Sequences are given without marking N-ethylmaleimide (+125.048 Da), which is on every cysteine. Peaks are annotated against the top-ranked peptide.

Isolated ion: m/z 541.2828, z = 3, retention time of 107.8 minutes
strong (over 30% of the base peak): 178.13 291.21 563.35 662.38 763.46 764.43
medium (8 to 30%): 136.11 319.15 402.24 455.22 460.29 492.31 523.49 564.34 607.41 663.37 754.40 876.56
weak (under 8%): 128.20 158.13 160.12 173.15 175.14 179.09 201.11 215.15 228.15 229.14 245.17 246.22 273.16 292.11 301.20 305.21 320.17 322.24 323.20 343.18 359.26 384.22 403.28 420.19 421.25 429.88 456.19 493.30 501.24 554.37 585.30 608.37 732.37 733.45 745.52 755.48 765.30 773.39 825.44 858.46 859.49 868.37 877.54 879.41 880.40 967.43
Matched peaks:
mz,ion
175.14,y1
359.26,y3
460.29,y4
607.41,y5
754.40,y6
825.44,y7
455.22,b4
554.37,b5
868.37,b8
158.13,y1-NH3
456.19,b4 iso1
608.37,y5 iso1
755.48,y6 iso1
Peptide candidates:
- [+42.0106]-ANINVENAFFTLAR [tentative]

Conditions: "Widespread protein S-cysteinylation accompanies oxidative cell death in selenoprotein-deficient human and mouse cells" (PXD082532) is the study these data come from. Species listed for the study: Homo sapiens and Mus musculus. Sample details: extract: in-gel tryptic digest. Proteins were subjected to digestion with trypsin. Data were collected with HCD fragmentation on Orbitrap Fusion Lumos. Fragment m/z values are accurate only to about 0.5.